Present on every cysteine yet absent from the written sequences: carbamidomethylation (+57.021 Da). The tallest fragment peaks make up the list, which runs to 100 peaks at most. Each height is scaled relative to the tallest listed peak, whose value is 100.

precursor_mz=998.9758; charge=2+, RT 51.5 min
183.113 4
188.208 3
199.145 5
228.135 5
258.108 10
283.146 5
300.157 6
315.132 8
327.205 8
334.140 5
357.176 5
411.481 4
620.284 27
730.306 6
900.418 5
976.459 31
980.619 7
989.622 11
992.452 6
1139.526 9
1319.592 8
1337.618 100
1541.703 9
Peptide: VVQEGFPTYGGLEGGAMER
Probability: 0.90
Chemical formula: C87H133N23O29S
Precursor error: +0.5 ppm
Intensity explained: 82%
Termini: one end was not made by the enzyme
Explained peaks:
ion	m/z
b2	199.15
internal-VQ	228.14
internal-QE	258.11
internal-GLE	300.16
internal-QEG	315.13
b3	327.21
internal-EGF	334.14
internal-VQE	357.18
y6	620.28
y10	976.46
y11	1139.53
y13-H2O	1319.59
y13	1337.62
y15	1541.70

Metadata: Sample details: organism: Escherichia coli prey with Bdellovibrio bacteriovorus predator; strain: B. bacteriovorus HD100 Δbd0875 on E. coli S17-1; material: empty bdelloplasts enriched by Percoll gradient; genotype: predator deletion of bd0875 (MIDAS adhesin). enzyme=trypsin. Data were collected with HCD fragmentation on Q Exactive.